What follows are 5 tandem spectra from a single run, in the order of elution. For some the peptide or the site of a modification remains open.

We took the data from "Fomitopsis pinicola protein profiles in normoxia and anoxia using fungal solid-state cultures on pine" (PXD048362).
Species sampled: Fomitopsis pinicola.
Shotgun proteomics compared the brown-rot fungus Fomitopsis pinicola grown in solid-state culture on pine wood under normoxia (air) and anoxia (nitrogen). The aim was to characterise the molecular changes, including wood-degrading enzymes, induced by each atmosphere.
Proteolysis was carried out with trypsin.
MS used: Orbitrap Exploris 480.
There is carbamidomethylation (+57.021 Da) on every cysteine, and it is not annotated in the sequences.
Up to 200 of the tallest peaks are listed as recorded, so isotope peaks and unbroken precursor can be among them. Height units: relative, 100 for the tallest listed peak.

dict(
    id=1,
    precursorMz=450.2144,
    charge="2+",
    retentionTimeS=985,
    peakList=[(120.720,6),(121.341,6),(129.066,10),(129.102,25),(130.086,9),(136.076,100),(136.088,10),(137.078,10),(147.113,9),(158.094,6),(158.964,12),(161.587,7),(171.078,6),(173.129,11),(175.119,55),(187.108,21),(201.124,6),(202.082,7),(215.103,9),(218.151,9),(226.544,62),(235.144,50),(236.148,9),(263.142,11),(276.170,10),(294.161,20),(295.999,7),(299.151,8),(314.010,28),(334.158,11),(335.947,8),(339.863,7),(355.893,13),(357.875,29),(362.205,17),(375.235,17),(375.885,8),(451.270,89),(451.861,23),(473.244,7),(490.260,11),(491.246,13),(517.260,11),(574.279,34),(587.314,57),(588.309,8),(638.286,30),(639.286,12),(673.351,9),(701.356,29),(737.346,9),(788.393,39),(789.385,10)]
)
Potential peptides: unidentified

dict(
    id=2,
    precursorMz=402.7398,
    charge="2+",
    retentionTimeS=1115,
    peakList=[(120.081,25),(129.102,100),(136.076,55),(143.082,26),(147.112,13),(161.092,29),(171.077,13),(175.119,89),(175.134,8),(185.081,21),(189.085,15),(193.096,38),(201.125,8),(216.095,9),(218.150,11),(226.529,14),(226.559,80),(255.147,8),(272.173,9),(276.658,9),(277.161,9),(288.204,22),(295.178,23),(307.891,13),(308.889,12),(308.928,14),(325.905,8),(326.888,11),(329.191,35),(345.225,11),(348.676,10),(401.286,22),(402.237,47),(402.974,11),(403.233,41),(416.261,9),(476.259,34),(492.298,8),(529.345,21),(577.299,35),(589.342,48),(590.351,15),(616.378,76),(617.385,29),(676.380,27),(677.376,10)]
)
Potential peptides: {"KSPFAVR": "90%"}
Bonds covered: 5 of 6; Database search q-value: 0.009
Fragment ions: 175.12 (y1 +R); 345.23 (y3 +AV); 492.30 (y4 +F); 589.34 (y5 +P); 295.18 (y5^2); 676.38 (y6 +S); 120.08 (imm F); 590.35 (y5+i)

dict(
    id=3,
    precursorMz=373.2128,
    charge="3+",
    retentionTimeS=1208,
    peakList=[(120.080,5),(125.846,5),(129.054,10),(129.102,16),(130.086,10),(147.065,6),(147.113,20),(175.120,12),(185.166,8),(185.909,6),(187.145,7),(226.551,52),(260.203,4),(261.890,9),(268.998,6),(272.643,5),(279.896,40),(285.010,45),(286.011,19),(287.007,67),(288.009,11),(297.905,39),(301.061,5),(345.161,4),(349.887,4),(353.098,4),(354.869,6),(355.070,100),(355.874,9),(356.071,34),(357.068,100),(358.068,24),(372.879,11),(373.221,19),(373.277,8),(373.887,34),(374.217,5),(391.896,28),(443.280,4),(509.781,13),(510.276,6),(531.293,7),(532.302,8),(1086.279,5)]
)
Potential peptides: no reliable match

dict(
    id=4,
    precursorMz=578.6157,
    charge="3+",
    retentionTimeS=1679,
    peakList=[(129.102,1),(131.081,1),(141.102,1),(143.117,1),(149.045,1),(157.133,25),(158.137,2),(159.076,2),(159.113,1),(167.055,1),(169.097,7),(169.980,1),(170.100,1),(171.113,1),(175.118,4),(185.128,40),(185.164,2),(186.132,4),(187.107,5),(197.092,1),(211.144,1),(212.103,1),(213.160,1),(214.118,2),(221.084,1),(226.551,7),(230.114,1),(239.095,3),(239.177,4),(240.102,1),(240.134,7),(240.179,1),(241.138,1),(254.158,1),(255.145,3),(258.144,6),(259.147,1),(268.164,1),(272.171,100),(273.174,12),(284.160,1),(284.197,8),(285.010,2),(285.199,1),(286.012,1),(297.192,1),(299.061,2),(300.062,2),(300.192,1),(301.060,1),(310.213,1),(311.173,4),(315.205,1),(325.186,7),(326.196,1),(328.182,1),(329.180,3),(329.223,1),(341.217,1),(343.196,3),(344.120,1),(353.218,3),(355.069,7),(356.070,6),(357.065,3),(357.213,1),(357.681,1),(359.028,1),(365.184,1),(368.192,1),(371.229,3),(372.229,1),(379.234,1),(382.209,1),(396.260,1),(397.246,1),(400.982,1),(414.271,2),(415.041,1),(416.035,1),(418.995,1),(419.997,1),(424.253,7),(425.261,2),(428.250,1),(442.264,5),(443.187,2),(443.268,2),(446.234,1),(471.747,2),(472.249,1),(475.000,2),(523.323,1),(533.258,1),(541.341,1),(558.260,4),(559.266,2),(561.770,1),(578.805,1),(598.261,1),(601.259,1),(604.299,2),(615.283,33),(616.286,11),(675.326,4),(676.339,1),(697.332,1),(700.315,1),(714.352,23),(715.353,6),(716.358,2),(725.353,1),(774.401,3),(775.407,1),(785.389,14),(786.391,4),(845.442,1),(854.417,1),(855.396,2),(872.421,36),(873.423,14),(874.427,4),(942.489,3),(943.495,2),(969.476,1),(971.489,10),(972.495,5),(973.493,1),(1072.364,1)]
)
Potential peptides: no confident match
Part of the spectrum fits: VNPAVAAAEDAK, 2+, precursor 578.30. Ions: 214.12 (b2); 311.17 (b3); 382.21 (b4); 533.26 (y5); 774.40 (y8); 845.44 (y9); 942.49 (y10)

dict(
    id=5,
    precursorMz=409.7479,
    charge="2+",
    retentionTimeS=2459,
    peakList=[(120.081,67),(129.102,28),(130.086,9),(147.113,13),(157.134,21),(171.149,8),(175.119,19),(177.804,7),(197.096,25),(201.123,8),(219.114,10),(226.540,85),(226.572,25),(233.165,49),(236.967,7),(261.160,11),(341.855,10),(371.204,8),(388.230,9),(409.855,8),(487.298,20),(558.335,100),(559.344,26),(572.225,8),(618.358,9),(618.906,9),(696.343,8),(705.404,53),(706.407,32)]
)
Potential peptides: {"IFAVNVR": "95%"}
Bonds covered: 5 of 6; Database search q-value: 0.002
Fragment ions: 175.12 (y1 +R); 388.23 (y3 +NV); 487.30 (y4 +V); 558.34 (y5 +A); 705.40 (y6 +F); 261.16 (b2 +IF); 371.20 (y3-NH3); 233.17 (a2); 219.11 (int FA); 120.08 (imm F); 559.34 (y5+i); 706.41 (y6+i)